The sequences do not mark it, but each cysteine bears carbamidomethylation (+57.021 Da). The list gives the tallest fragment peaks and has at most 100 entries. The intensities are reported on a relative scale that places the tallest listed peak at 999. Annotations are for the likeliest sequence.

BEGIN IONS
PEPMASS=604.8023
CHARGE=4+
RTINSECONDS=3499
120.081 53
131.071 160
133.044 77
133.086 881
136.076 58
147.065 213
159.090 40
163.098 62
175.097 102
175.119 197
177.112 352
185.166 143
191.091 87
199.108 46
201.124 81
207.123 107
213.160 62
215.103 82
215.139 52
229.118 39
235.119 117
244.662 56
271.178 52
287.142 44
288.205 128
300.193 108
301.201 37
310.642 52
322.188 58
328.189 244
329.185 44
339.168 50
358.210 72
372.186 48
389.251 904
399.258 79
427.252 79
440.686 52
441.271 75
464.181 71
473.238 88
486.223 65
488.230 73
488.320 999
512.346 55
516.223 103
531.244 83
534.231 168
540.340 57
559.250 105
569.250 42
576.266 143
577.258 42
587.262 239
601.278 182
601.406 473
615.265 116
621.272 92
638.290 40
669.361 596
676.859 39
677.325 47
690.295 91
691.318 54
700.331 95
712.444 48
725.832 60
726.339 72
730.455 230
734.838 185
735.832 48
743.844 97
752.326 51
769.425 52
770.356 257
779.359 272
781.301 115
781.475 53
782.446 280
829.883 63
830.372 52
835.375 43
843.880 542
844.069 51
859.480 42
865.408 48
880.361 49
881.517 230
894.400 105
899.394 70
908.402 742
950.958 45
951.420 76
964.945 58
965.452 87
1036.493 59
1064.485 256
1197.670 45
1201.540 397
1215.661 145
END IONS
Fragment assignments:
488.320 y4
389.251 y3
908.402 b16²⁺
843.880 b15²⁺
601.406 y5
1201.540 b10
779.359 b14²⁺
770.356 b14-H2O²⁺
1064.485 b9
730.455 y6
175.119 y1
734.838 b13-H2O²⁺
601.278 b10²⁺
534.231 b4
1215.661 y11
185.166 internal-LV-CO
288.205 y2
235.119 internal-HP
615.265 internal-PTSAEE
781.301 b6
207.123 internal-HP-CO
516.223 b4-H2O
743.844 b13²⁺
700.331 b12²⁺
621.272 b5
965.452 b17²⁺ 13C
201.124 internal-VT
133.044 Imm-C(cam)
899.394 b16-H2O²⁺
486.223 internal-PTSAE
213.160 internal-LV
1036.493 a9
322.188 internal-AIH
964.945 b17²⁺
244.662 y4²⁺
691.318 b12-H2O²⁺
120.081 Imm-F
215.139 internal-TL
440.686 b7²⁺
271.178 y2-NH3
880.361 b7
712.444 y6-H2O
199.108 internal-PT
835.375 b15-NH3²⁺
859.480 y7
676.859 y12²⁺
301.201 y5²⁺
Proposed peptide: RDFDSCVAIHPTSAEELVTLR, probability 99%
Formula: C103H166N30O35S | Theoretical neutral mass: 2415.1853 Da | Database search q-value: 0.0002 | Protein's organism: Aspergillus oryzae | Measured neutral mass: 2415.180 Da | Residues whose order the peaks leave open: R1-D4, A8-I9, P11-T12

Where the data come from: Species listed for the study: Lathyrus oleraceus and Aspergillus oryzae RIB40. Sample details: material: aqueous extract of colonized pea; time: 7 days; medium: whole yellow pea (solid-state fermentation). The digest was prepared with trypsin. Spectra from Orbitrap Exploris 480.